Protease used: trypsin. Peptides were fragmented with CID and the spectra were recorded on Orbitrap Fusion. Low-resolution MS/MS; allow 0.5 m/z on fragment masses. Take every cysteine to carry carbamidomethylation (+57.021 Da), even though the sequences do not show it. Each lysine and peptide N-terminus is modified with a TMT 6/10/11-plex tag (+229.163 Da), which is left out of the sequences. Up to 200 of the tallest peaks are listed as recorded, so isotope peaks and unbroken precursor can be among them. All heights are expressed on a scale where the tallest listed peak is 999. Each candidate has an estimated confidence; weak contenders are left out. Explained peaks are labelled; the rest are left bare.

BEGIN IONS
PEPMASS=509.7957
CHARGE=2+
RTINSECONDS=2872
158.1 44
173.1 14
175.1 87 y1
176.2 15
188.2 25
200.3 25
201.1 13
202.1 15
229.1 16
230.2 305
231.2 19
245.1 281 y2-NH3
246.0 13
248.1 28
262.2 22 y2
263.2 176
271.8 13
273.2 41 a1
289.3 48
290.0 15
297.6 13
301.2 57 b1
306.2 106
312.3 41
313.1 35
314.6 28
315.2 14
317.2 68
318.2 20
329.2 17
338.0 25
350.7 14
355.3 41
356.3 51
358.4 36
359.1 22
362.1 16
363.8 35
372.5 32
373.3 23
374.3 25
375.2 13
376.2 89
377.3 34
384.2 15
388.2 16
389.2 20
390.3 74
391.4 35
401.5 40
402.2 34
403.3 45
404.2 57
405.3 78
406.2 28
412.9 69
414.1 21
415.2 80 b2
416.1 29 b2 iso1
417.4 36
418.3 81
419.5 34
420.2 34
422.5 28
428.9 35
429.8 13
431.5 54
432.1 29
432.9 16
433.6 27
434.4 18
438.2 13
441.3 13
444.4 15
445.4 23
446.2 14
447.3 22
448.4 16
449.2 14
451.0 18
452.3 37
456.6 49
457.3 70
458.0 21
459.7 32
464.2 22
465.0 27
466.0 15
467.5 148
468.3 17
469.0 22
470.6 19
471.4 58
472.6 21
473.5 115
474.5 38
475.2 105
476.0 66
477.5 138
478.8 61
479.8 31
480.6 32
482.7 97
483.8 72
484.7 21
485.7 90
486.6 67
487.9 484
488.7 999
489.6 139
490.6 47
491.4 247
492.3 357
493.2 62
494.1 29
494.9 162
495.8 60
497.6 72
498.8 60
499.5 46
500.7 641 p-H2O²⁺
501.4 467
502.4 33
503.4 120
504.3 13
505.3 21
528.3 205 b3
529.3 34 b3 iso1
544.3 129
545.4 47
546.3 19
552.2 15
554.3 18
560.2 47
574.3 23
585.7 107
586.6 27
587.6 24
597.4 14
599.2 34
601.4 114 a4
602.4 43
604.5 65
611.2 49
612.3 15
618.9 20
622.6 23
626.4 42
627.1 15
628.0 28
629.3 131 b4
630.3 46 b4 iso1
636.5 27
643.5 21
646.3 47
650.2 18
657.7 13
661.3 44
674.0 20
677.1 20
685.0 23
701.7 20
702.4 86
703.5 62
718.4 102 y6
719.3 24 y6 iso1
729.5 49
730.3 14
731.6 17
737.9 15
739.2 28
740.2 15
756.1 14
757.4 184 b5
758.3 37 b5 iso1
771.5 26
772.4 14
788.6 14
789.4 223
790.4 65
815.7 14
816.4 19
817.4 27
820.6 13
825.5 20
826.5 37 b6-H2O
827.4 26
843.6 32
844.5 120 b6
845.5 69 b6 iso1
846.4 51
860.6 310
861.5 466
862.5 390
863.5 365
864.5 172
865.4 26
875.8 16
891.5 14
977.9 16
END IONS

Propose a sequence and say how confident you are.
ANITQSR, probability 0.98

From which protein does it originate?
FERM domain-containing protein 3 (FRMD3, A2A2Y4), residues 358 to 364.